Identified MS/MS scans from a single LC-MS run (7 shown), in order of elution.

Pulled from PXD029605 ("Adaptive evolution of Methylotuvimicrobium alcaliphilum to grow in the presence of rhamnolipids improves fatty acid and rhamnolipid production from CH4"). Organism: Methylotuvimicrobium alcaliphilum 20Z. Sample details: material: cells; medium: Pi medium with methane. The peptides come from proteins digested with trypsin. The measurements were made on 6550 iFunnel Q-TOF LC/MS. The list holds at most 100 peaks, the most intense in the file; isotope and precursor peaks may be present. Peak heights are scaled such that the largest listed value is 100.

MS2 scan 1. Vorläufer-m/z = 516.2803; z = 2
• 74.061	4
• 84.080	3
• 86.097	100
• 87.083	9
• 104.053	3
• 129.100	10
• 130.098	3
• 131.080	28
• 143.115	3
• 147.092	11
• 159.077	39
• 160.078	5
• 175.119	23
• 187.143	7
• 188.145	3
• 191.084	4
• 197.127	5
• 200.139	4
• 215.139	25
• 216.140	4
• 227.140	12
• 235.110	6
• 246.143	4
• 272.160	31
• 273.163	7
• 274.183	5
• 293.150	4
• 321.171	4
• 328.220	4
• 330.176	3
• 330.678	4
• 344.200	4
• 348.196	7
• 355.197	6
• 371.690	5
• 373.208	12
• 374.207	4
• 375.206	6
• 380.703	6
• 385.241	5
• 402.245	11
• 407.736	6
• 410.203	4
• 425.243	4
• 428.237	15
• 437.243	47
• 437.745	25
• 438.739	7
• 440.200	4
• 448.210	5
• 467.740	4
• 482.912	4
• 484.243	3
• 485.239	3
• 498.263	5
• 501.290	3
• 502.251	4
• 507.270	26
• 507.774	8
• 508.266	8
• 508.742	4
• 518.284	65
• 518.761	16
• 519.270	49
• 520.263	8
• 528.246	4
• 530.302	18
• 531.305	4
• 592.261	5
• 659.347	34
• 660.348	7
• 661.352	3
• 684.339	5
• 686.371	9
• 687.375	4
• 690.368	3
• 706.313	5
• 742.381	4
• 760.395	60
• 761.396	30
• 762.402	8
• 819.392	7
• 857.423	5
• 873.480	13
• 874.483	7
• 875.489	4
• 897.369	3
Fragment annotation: 74.06 imm T, 86.10 imm L/I, 131.08 a2+, 159.08 b2+, 160.08 b2+ M+1, 175.12 y1+, 187.14 int(LT-CO), 197.13 int(LT-H2O), 215.14 int(LT), 272.16 b3+, 273.16 b3+ M+1, 321.17 y5-H2O++, 330.18 y5++, 355.20 b4-H2O+, 373.21 b4+, 380.70 y6++, 402.25 y3+, 428.24 y7-H2O++, 437.24 y7++, 437.75 y7++ M+1, 484.24 b5-H2O+, 485.24 int(EQQV), 502.25 b5+, 507.27 precursor-H2O++, 507.77 precursor-H2O++ M+1, 530.30 y4+, 531.31 y4+ M+1, 659.35 y5+, 660.35 y5+ M+1, 661.35 y5+ M+2, 742.38 y6-H2O+, 760.40 y6+, 761.40 y6+ M+1, 762.40 y6+ M+2, 873.48 y7+, 874.48 y7+ M+1, 875.49 y7+ M+2
What it could be: {"SALTEQQVR": "fairly confident, 90%"}
PTMs: none
Explained intensity: 63%
Source protein: Methylamine utilization protein MauG (MEALZ_2671, G4SY49)
Position in protein: 190-198
Neutral mass: 1030.546 Da

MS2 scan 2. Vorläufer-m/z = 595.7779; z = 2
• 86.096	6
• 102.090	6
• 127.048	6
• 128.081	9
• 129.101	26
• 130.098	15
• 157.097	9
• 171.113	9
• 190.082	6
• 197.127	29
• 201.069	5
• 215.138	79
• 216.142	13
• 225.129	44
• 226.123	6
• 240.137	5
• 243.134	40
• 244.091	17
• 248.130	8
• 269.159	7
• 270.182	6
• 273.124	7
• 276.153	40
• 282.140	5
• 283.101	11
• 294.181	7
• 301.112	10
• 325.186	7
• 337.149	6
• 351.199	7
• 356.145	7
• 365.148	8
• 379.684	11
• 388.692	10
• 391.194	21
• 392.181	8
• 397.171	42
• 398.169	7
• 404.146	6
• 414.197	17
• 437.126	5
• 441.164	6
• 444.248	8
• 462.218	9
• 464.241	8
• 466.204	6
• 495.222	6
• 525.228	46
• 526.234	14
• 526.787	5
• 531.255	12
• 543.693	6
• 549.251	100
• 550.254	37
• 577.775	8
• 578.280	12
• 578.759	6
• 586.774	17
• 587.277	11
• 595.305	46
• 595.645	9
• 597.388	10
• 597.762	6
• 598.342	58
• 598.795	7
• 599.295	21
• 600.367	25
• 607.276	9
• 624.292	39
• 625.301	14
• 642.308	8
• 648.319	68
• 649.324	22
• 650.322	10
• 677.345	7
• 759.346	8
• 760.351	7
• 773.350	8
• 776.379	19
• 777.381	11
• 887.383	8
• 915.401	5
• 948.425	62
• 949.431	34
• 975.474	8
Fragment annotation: 86.10 imm L/I, 129.10 y1-H2O+, 171.11 int(LG), 215.14 a2+, 216.14 a2+ M+1, 243.13 b2+, 244.09 int(DQ), 276.15 y2+, 301.11 int(GDQ), 379.68 y7-H2O++, 388.69 y7++, 397.17 b4-H2O+, 414.20 int(LGDQ), 462.22 y4+, 466.20 y9-NH3++, 525.23 b5-H2O+, 526.23 b5-H2O+ M+1, 531.26 y10++, 549.25 y5+, 550.25 y5+ M+1, 586.77 precursor-H2O++, 587.28 precursor-H2O++ M+1, 624.29 b6-H2O+, 625.30 b6-H2O+ M+1, 642.31 b6+, 648.32 y6+, 649.32 y6+ M+1, 650.32 y6+ M+2, 759.35 y7-NH3+, 760.35 y7-NH3+ M+1, 776.38 y7+, 777.38 y7+ M+1, 915.40 b9+, 948.43 y9+, 949.43 y9+ M+1
What it could be: {"ELGDQVSADEK": "confident, 99%"}
PTMs: none
Explained intensity: 61%
Source protein: Chaperone protein DnaK (dnaK, G4T2C5)
Position in protein: 552-562
Neutral mass: 1189.541 Da

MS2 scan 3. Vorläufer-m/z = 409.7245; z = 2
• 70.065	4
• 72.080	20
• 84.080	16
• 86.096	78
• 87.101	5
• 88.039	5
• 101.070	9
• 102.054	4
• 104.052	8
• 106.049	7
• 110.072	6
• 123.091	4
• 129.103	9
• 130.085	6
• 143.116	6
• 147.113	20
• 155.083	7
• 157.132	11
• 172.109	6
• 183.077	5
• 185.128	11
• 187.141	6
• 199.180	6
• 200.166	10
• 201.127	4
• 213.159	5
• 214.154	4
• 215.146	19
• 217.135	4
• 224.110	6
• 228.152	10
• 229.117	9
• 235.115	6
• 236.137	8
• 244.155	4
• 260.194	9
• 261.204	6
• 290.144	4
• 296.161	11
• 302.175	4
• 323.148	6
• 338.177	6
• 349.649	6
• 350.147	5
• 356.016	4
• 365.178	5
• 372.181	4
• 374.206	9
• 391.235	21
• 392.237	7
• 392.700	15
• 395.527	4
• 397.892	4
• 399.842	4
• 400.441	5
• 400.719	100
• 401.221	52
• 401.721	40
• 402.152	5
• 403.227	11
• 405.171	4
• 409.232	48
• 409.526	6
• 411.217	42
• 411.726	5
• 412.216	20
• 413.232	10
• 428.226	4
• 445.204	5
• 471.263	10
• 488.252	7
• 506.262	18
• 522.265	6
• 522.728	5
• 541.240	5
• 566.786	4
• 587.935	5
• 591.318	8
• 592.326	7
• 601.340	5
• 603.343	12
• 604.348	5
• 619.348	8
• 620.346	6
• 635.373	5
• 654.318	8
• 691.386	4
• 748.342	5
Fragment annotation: 84.08 imm K-NH3, 86.10 imm L/I, 87.10 imm L/I M+1, 88.04 imm D, 101.07 a1+, 104.05 imm M, 129.10 y1-H2O+, 130.09 y1-NH3+, 147.11 y1+, 157.13 int(AL-CO), 172.11 a2+, 183.08 b2-NH3+, 185.13 int(AL), 229.12 int(LD), 260.19 y2+, 296.16 b3-NH3+, 374.21 y3-NH3+, 391.24 y3+, 392.24 y3+ M+1, 400.72 precursor-H2O++, 401.22 precursor-H2O++ M+1, 401.72 precursor-H2O++ M+2, 488.25 y4-H2O+, 506.26 y4+, 541.24 b5-H2O+, 601.34 y5-H2O+, 619.35 y5+, 620.35 y5+ M+1, 654.32 b6-H2O+
What it could be: {"QALDMLK": "confident, 98%"}
PTMs: none
Explained intensity: 52%
Source protein: NAD(P)-dependent methylene tetrahydromethanopterin dehydrogenase (mtdB, G4SX06)
Position in protein: 73-79
Neutral mass: 817.434 Da

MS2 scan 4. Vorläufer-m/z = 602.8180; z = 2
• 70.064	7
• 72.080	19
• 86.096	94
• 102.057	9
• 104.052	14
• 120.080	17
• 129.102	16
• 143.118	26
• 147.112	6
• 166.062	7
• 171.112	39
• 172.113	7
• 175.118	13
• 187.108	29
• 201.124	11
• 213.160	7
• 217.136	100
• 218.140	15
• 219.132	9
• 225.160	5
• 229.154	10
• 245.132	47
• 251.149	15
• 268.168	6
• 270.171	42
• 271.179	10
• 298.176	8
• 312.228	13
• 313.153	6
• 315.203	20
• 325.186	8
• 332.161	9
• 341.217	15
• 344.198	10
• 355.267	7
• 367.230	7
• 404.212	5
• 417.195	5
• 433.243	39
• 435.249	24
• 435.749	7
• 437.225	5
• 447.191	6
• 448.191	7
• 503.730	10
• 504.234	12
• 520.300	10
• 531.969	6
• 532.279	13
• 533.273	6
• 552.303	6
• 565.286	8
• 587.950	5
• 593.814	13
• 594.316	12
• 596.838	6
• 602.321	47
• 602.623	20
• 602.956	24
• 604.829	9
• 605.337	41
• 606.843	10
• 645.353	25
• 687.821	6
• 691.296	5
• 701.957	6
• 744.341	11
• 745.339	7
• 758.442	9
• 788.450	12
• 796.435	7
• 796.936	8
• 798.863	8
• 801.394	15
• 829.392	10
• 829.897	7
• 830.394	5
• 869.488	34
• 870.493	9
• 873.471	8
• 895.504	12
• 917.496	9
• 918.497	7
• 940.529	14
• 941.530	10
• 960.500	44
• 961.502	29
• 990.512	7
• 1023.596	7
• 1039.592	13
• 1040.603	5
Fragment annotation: 86.10 imm L/I, 104.05 imm M, 129.10 y1-H2O+, 147.11 y1+, 201.12 y2-NH3+, 217.14 a2+, 218.14 a2+ M+1, 245.13 b2+, 332.16 b3+, 404.21 y4+, 447.19 b4+, 532.28 y5+, 593.81 precursor-H2O++, 594.32 precursor-H2O++ M+1, 645.35 y6+, 758.44 y7+, 873.47 y8+, 960.50 y9+, 961.50 y9+ M+1
What it could be: {"MISDILQDAAK": "fairly confident, 90%"}
PTMs: none
Explained intensity: 34%
Source protein: Ribosome-recycling factor (frr, G4T1V1)
Position in protein: 1-11
Neutral mass: 1203.621 Da

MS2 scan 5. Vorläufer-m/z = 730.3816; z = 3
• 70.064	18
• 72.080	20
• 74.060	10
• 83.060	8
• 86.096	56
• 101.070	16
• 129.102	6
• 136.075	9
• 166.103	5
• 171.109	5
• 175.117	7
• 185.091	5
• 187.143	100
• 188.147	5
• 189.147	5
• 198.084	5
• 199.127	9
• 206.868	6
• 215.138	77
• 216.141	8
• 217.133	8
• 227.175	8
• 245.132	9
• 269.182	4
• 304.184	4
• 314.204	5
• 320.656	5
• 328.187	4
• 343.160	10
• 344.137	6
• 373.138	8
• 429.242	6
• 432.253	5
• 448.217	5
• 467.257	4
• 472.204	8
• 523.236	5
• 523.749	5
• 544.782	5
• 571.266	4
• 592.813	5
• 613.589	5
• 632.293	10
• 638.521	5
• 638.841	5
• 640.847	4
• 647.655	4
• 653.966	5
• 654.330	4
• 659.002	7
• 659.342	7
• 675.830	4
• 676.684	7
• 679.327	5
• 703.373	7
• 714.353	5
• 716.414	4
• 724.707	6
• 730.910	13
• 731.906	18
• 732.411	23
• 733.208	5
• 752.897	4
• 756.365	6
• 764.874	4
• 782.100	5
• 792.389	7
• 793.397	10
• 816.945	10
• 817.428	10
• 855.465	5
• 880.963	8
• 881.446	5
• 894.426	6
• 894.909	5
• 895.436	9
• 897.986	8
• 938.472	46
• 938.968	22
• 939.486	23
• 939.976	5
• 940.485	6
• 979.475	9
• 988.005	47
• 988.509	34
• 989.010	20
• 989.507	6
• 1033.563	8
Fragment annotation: 70.06 imm P, 72.08 imm V, 74.06 y1++, 86.10 imm L/I, 101.07 imm Q, 129.10 y1-H2O+, 136.08 imm Y, 187.14 a2+, 188.15 a2+ M+1, 215.14 b2+, 216.14 b2+ M+1, 227.18 int(II), 314.20 b3+, 328.19 int(LVD), 343.16 int(VDQ), 373.14 int(DQE), 429.24 b4+, 472.20 int(VDQE), 659.00 y17+++, 659.34 y17+++ M+1, 724.71 precursor-NH3+++, 792.39 y7+, 880.96 y15++, 938.47 y16++, 938.97 y16++ M+1, 979.48 y17-NH3++, 988.01 y17++, 988.51 y17++ M+1, 989.01 y17++ M+2, 989.51 y17++ M+3, 1033.56 y9+
What it could be: {"TLVDQEVEEIIKPYAENAK": "fairly confident, 90%"}
PTMs: none
Explained intensity: 61%
Source protein: Trigger factor (tig, G4T2I7)
Position in protein: 303-321
Neutral mass: 2188.123 Da

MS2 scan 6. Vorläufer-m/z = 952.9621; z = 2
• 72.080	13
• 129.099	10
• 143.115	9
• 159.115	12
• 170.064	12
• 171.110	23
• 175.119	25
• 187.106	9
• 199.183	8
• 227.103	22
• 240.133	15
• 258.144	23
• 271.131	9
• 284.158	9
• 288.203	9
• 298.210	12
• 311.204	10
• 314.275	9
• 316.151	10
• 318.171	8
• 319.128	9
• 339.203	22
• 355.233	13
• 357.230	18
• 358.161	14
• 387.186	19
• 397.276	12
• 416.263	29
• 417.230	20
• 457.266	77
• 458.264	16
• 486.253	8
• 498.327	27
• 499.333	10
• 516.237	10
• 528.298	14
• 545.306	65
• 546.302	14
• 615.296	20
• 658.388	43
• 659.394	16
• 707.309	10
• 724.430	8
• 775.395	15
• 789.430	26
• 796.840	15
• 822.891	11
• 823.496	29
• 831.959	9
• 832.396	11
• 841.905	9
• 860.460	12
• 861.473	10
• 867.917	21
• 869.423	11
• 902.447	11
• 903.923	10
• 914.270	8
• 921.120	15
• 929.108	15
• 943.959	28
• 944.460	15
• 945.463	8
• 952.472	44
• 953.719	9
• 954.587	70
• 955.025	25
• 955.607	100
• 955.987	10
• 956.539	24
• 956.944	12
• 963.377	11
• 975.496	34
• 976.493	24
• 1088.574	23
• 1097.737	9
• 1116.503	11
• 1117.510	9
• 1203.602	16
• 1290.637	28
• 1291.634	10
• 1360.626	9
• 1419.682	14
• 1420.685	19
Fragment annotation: 72.08 imm V, 143.12 a2+, 171.11 b2+, 175.12 y1+, 240.13 b3-H2O+, 258.14 b3+, 288.20 y2+, 316.15 int(SVE), 339.20 b4-H2O+, 358.16 int(VEE), 387.19 int(ASVE), 416.26 y3+, 486.25 b5+, 545.31 y4+, 615.30 b6+, 658.39 y5+, 659.39 y5+ M+1, 789.43 y6+, 860.46 y7+, 867.92 y15++, 943.96 precursor-H2O++, 944.46 precursor-H2O++ M+1, 975.50 y8+, 976.49 y8+ M+1, 1088.57 y9+, 1116.50 b11+, 1117.51 b11+ M+1, 1203.60 y10+, 1290.64 y11+, 1291.63 y11+ M+1, 1360.63 b13+, 1419.68 y12+, 1420.69 y12+ M+1
What it could be: {"VASVEESDLDAMIEQIR": "confident, 99%"}
PTMs: none
Explained intensity: 43%
Source protein: Trigger factor (tig, G4T2I7)
Position in protein: 127-143
Neutral mass: 1903.910 Da

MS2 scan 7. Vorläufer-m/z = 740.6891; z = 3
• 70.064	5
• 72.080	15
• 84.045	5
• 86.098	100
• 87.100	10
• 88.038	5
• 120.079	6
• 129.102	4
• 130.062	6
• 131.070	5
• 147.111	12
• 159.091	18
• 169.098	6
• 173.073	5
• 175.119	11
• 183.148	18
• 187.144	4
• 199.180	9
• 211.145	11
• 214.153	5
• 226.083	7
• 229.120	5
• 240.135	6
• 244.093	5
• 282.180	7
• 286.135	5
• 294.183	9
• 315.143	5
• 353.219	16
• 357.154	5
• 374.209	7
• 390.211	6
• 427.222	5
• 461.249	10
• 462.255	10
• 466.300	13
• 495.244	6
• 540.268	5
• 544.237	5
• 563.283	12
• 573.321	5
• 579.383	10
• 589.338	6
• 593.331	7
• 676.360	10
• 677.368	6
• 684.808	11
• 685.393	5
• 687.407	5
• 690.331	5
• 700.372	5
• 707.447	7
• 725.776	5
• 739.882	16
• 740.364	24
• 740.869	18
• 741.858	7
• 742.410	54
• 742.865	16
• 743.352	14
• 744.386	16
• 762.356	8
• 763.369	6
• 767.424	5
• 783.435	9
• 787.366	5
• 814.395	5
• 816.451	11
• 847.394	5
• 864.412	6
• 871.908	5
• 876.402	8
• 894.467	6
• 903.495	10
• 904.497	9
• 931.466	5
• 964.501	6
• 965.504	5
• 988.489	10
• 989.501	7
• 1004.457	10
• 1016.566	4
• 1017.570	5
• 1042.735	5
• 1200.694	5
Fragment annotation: 70.06 imm P, 84.05 imm E-H2O, 86.10 imm L/I, 87.10 imm L/I M+1, 88.04 imm D, 129.10 y1-H2O+, 147.11 y1+, 159.09 imm W, 315.14 int(WAG), 374.21 b3+, 390.21 y3+, 461.25 y4+, 687.41 b6+, 762.36 y6+, 816.45 b7+, 876.40 y7+, 931.47 b8+, 988.49 b9+, 989.50 b9+ M+1, 1004.46 y8+
What it could be: {"YPIISIEDGLDQNDWAGWK": "confident, 99%"}
PTMs: none
Explained intensity: 31%
Source protein: Enolase (eno, G4SXV6)
Position in protein: 279-297
Neutral mass: 2219.045 Da
Likely co-fragmented peptide: IPAALIGAVLPGDFK, charge 2, m/z 741.43; its peaks: 211.15 b2+, 282.18 b3+, 294.18 y2+, 353.22 b4+, 466.30 b5+, 563.28 y5+, 579.38 b6+, 707.45 b8+, 903.50 y9+, 1200.69 y12+